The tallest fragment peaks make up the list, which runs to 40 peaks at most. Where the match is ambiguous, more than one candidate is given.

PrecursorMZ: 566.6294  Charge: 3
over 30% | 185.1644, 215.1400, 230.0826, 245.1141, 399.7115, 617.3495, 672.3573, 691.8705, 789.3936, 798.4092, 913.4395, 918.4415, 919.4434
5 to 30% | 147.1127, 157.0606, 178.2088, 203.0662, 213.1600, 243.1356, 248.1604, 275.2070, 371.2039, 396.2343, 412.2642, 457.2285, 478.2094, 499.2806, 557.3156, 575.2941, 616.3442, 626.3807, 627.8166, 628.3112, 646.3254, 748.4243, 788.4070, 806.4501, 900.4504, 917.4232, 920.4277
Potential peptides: {"SDLKLDLDGDDVHKK": 0.99}
Modifications: none; Mass error: +1.9 ppm; Bonds covered: 10 of 14; Protein match: Uncharacterized protein (I4F81_004902, A0ACC3BWU7); Order taken from the database: S1-D2, L5-D6, D10-V12
Peak assignments:
ion	m/z
y1+	147.1127
b2+	203.0662
y2+	275.2070
y6++	371.2039
y7++	399.7115
y3+	412.2642
y8++	457.2285
y11++	627.8166
b6+	672.3573
y12++	691.8705
y13++	748.4243
y7+	798.4092
b8+	900.4504
y8+	913.4395

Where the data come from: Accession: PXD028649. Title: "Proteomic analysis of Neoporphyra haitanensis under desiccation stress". The sample was prepared from Pyropia haitanensis. The sample: material: thalli; treatment: desiccation to 5% relative water content. Proteins were proteolysed with trypsin. For these measurements the instrument was Orbitrap Fusion Lumos and fragmentation was done by HCD.